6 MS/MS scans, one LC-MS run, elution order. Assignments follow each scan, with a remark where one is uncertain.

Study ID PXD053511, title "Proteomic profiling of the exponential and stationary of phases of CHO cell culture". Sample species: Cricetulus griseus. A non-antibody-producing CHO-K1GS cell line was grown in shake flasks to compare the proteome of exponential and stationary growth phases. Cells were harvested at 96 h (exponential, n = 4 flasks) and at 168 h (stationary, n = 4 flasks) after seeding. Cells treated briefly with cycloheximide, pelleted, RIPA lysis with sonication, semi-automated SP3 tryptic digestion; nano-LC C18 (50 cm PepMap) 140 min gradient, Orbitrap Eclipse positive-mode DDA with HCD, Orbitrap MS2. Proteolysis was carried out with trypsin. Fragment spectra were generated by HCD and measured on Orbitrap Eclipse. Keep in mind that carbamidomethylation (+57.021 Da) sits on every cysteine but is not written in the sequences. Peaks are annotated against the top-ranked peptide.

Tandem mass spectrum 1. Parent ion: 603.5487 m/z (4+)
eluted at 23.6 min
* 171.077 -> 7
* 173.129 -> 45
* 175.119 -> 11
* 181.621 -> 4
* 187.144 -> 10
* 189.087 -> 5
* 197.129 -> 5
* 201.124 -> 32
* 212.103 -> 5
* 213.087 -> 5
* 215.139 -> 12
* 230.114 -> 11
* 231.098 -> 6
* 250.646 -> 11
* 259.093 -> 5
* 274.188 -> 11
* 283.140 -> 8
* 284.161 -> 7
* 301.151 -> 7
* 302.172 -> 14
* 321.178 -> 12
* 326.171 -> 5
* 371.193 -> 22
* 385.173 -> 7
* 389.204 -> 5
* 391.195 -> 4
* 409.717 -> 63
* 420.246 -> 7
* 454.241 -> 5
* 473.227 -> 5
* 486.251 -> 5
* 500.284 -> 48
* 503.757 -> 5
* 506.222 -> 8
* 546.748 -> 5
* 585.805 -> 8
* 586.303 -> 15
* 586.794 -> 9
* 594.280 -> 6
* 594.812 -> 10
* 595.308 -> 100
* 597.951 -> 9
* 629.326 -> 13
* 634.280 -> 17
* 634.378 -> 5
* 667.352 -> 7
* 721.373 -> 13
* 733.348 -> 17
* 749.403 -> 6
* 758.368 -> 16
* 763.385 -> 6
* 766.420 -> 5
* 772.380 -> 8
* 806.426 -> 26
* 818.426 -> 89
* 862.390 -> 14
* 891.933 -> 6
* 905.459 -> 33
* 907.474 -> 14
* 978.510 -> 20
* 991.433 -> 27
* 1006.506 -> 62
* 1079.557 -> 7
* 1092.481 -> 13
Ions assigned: 175.119 (y1); 250.646 (y4++); 274.188 (y2); 283.140 (b3-H2O); 301.151 (b3); 500.284 (y4); 629.326 (y5); 758.368 (y6); 763.385 (b15++); 891.933 (b17++)
Plausible peptides:
1. ATQVGEKPPKDESASQEEPEVR (prob. 90%)
Bond coverage: 7 of 21; Order taken from the database: A1-Q3, V4-S15, P19-E20
Likely co-fragmented peptide: ITEEVQDTDR (2+, m/z 603.29): 215.139 (b2); 391.195 (y3); 473.227 (b4); 506.222 (y4); 634.280 (y5); 733.348 (y6); 862.390 (y7); 991.433 (y8); 1092.481 (y9)

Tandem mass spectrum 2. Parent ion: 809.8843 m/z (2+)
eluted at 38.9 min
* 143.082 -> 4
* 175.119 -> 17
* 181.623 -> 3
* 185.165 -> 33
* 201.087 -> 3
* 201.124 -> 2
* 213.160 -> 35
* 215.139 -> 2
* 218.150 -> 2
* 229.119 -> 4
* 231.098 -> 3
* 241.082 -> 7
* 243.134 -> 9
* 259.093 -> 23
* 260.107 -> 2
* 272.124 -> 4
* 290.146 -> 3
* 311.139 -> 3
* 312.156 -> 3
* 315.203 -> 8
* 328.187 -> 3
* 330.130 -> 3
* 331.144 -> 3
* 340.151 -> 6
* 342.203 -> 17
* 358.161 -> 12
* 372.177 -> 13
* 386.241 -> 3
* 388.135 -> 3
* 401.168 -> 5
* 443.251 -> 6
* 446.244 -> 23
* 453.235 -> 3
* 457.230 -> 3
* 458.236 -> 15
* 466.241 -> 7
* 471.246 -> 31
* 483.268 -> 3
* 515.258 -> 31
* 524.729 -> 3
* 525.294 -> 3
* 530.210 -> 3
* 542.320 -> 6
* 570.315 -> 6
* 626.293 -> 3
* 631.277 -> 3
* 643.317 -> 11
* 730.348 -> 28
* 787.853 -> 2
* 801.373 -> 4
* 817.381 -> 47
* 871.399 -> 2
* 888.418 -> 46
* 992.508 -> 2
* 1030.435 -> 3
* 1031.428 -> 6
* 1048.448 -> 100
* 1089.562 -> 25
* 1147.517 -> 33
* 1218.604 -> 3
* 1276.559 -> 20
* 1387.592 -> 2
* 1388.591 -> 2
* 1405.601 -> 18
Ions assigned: 175.119 (y1); 185.165 (a2); 201.124 (int EV-CO); 213.160 (b2); 215.139 (int LE-CO); 229.119 (int EV); 231.098 (int EE-CO); 241.082 (int EE-H2O); 243.134 (int LE); 259.093 (int EE); 260.107 (int VC); 290.146 (y2); 331.144 (int VCA); 340.151 (int EEV-H2O); 342.203 (b3); 358.161 (int EEV); 372.177 (int LEE); 443.251 (a4); 453.235 (b4-H2O); 458.236 (y4); 471.246 (b4); 515.258 (y5); 524.729 (y10++); 542.320 (a5); 570.315 (b5); 626.293 (y6-NH3); 643.317 (y6); 730.348 (b6); 817.381 (y8); 871.399 (y9-NH3); 888.418 (b8); 1030.435 (y10-H2O); 1031.428 (y10-NH3); 1048.448 (y10); 1147.517 (y11); 1276.559 (y12); 1387.592 (y13-H2O); 1388.591 (y13-H2O 13C); 1405.601 (y13)
Plausible peptides:
1. VLEEVCASSQGPADR picked at isotope +1 (prob. 90%)
Bond coverage: 12 of 14; Order taken from the database: V1-L2, P12-A13

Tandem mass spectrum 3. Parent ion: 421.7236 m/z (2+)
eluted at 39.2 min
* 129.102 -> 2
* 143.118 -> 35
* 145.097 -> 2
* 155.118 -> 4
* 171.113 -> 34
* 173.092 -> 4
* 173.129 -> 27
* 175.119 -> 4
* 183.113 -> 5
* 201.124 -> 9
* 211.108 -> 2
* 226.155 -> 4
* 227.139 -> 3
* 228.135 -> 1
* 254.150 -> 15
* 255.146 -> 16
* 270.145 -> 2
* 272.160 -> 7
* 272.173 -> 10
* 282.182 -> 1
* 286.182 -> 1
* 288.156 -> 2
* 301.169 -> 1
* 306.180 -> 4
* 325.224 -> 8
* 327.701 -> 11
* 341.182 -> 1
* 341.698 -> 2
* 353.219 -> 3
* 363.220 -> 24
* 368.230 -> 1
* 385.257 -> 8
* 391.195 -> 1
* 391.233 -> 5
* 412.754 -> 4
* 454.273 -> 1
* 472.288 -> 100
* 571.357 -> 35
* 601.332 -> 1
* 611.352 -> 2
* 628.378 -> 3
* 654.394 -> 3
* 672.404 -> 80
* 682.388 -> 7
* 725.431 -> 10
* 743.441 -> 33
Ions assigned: 175.119 (y1); 301.169 (y5++); 391.195 (y3); 601.332 (y5)
Plausible peptides:
1. [Acetyl]-AAGPISER (prob. 60%)
2. MTHSLPR picked at isotope +1 (prob. 5%)
More than one sequence is compatible with the scan.

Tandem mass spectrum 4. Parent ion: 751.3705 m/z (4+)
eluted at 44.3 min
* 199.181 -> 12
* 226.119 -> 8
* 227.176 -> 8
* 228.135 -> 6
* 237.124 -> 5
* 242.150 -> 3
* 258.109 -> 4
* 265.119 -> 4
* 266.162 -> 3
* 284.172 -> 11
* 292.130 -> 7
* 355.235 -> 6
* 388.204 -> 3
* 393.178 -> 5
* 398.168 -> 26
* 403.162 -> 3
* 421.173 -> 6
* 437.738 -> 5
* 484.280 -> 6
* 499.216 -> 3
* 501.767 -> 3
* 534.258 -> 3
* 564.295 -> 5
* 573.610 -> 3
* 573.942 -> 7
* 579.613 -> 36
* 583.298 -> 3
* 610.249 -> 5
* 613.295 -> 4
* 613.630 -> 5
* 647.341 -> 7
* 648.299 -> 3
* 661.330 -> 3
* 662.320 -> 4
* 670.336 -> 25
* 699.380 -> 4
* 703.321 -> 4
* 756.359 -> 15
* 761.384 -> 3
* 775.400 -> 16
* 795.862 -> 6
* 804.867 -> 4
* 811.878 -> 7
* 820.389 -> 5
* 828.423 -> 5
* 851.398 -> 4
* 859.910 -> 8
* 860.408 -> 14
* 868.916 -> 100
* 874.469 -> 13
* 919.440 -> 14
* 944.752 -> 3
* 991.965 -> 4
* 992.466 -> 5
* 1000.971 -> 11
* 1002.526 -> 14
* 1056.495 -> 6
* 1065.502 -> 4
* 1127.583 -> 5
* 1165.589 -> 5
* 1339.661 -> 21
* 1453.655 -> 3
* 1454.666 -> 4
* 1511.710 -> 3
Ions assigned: 199.181 (a2); 226.119 (int PQ); 227.176 (b2); 228.135 (int QV); 237.124 (int YT-CO); 242.150 (int LQ); 258.109 (int QE); 265.119 (int YT); 266.162 (y2-H2O); 284.172 (y2); 292.130 (int YQ); 355.235 (b3); 393.178 (int QYT); 398.168 (int PQGD); 403.162 (int QEY-H2O); 421.173 (int QEY); 484.280 (b4); 534.258 (int LQEY); 564.295 (y10++); 579.613 (y16+++); 610.249 (int PQGDPD); 613.295 (y17+++); 613.630 (y17+++ 13C); 647.341 (b5); 661.330 (y12-H2O++); 670.336 (y12++); 699.380 (y6); 756.359 (y14++); 775.400 (b6); 811.878 (y15-NH3++); 820.389 (y15++); 828.423 (y7); 859.910 (y16-H2O++); 860.408 (y16-NH3++); 868.916 (y16++); 874.469 (b7); 919.440 (y17++); 991.965 (y18-H2O++); 992.466 (y18-NH3++); 1000.971 (y18++); 1002.526 (b8); 1056.495 (y19-NH3++); 1127.583 (y10); 1165.589 (b9); 1339.661 (y12); 1511.710 (y14)
Plausible peptides:
1. ILQEYQVQYTPQGDPDNGKESQTVHK (prob. 99%)
Bond coverage: 16 of 25; Order taken from the database: G13-D14, P15-D16, N17-K19, S21-V24, H25-K26

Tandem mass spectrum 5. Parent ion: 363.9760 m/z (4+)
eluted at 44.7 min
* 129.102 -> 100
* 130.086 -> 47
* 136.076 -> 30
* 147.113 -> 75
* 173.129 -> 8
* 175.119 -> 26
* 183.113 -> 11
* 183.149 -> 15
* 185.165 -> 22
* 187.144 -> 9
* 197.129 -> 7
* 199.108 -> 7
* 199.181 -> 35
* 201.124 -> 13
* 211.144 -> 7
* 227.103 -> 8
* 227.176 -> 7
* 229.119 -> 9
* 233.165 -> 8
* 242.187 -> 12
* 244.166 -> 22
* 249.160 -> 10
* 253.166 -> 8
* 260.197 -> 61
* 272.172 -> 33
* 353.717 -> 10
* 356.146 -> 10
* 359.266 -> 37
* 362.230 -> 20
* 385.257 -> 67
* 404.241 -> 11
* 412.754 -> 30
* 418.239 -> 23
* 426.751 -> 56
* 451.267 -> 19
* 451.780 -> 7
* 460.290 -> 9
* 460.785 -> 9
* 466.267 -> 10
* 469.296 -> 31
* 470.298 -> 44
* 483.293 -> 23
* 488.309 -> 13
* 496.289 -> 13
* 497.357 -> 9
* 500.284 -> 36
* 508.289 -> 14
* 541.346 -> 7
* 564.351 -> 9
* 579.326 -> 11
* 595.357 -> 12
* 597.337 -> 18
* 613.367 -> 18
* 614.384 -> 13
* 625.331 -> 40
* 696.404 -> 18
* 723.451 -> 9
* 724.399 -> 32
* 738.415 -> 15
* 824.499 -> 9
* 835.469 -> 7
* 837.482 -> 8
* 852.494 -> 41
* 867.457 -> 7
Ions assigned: 129.102 (y1-H2O); 130.086 (y1-NH3); 147.113 (y1); 211.144 (b2-NH3); 242.187 (y2-H2O); 260.197 (y2); 353.717 (b6-NH3++); 356.146 (int PEE); 359.266 (y3); 362.230 (b6++); 418.239 (b7-NH3++); 426.751 (b7++); 470.298 (y4-H2O); 483.293 (b8++); 488.309 (y4); 496.289 (int LRPE); 497.357 (b4); 613.367 (y10++); 723.451 (b6); 824.499 (a7); 835.469 (b7-NH3); 852.494 (b7)
Plausible peptides:
1. KVLRPEELEVLK (prob. 99%)
Bond coverage: 8 of 11; Order taken from the database: K1-V2, L3-R4, P5-E6

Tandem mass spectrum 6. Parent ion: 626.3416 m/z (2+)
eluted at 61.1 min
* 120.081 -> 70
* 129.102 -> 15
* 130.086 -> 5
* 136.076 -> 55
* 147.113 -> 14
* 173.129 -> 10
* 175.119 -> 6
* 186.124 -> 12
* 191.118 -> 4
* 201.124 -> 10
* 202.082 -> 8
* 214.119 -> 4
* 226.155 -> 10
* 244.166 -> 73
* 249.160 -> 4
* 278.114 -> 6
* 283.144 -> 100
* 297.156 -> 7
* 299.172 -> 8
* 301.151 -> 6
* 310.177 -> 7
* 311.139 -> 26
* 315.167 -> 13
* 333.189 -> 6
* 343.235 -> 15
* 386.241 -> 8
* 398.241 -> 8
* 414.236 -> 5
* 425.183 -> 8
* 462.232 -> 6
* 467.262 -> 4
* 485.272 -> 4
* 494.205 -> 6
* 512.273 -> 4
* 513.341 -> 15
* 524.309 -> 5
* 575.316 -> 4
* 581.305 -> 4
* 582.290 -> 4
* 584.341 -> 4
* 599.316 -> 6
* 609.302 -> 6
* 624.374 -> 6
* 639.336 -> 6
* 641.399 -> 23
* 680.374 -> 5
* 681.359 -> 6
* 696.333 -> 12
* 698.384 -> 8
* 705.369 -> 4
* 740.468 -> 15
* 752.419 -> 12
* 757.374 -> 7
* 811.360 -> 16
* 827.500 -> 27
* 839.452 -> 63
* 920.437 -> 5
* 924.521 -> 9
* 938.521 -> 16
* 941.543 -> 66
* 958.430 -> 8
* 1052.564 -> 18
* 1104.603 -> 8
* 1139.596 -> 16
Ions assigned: 120.081 (F immonium); 129.102 (y1-H2O); 130.086 (y1-NH3); 136.076 (Y immonium); 147.113 (y1); 202.082 (int NS); 226.155 (y2-H2O); 244.166 (y2); 278.114 (int YN); 283.144 (a2); 299.172 (int QGL); 301.151 (int NSV); 311.139 (b2); 343.235 (y3); 398.241 (int VQGL); 425.183 (b3); 494.205 (b4-H2O); 513.341 (y5); 624.374 (y6-NH3); 641.399 (y6); 740.468 (y7); 827.500 (y8); 924.521 (y9-NH3); 941.543 (y9); 1104.603 (y10)
Plausible peptides:
1. FYNSVQGLVPK (prob. 99%)
Bond coverage: 9 of 10; Order taken from the database: G7-L8
Likely co-fragmented peptide: LSNVSLDTIYK (2+, m/z 626.84): 201.124 (b2); 310.177 (y2); 315.167 (b3); 414.236 (b4); 524.309 (y4); 639.336 (y5); 752.419 (y6); 839.452 (y7); 938.521 (y8); 1052.564 (y9); 1139.596 (y10)